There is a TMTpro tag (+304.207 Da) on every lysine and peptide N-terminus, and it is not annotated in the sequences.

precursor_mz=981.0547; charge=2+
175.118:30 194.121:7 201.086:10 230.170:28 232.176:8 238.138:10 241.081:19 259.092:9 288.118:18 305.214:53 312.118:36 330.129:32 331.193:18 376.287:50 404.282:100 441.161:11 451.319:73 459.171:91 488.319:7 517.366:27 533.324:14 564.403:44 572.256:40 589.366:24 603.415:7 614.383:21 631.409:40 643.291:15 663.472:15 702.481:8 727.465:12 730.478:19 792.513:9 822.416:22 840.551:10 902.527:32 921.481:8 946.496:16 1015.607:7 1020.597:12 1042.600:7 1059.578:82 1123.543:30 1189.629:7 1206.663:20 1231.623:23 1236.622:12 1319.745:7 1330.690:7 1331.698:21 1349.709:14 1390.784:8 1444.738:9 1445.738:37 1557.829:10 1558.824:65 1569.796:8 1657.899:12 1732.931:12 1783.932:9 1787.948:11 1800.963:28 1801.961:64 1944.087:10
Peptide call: VLNVGDIGGNETVTLR (near certain, 99%)
Elemental formula: C78[13C]7H146N22[15N]2O28
Calculated monoisotopic mass: 1960.0914 Da
Share of listed intensity explained: 38%
Bonds covered: 9 of 15
From protein: Protein-glutamine gamma-glutamyltransferase K (Tgm1, Q9JLF6)
Protein positions: 737-752
Precursor neutral mass: 1960.095 Da
Residues whose order the peaks leave open: G5-D6, G8-E11, V13-L15
Fragment annotation:
175.118 y1
305.214 intact tag
376.287 a1
404.282 b1
488.319 y4
517.366 b2
589.366 y5
603.415 a3
614.383 b3-NH3
631.409 b3
702.481 a4
730.478 b4
902.527 b6
946.496 y9
1015.607 b7
1059.578 y10
1231.623 y12
1330.690 y13
1444.738 y14
1557.829 y15

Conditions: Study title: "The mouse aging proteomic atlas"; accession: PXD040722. The origin of the sample is Mus musculus. Conditions of this sample: strain: C57BL/6J; genotype: wild type; mixed in run: ages 6, 15, 24 and 30 months. The proteins were cleaved with trypsin. Acquired on Orbitrap Fusion Lumos.